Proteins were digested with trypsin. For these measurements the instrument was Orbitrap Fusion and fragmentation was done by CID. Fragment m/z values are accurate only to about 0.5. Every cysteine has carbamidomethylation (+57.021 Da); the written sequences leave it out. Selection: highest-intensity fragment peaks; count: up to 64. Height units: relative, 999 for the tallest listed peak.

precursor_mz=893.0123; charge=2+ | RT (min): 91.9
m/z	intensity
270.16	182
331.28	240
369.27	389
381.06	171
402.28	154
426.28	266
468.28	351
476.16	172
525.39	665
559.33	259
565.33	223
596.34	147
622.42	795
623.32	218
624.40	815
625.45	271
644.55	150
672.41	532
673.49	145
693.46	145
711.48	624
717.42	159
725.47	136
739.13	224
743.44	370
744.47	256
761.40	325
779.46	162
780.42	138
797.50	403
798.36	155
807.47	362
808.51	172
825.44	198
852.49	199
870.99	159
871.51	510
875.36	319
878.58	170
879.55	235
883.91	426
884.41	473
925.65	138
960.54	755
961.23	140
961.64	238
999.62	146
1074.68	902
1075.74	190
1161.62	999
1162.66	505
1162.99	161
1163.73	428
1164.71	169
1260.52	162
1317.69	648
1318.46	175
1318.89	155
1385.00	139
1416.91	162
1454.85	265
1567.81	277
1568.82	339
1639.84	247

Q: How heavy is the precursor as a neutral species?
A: Computed: 1784.010 Da. Method: (m/z − 1.00728) × 2.

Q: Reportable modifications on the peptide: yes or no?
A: None.

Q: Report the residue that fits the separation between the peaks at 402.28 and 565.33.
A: The distance between the peaks is 163.05, which fits the residue mass of tyrosine (Y), 163.06.

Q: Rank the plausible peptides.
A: AVVVVGVSNAPGLGYAIAK, 0.99

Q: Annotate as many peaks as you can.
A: 331.28 = y3; 402.28 = y4; 565.33 = y5; 622.42 = y6; 960.54 = y10; 1074.68 = y11; 1161.62 = y12; 1317.69 = y14; 1416.91 = y15; 270.16 = b3; 369.27 = b4; 468.28 = b5; 525.39 = b6; 624.40 = b7; 711.48 = b8; 825.44 = b9; 1454.85 = b16; 1567.81 = b17; 717.42 = y7-H2O; 693.46 = b8-H2O; 807.47 = b9-H2O; 878.58 = b10-H2O; 879.55 = b10-NH3; 596.34 = a7; 884.41 = p-H2O^2+; 623.32 = y6 isotope; 625.45 = b7 isotope; 1075.74 = y11 isotope; 1162.66 = y12 isotope

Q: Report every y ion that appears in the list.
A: y3, y4, y5, y6, y10, y11, y12, y14 and y15.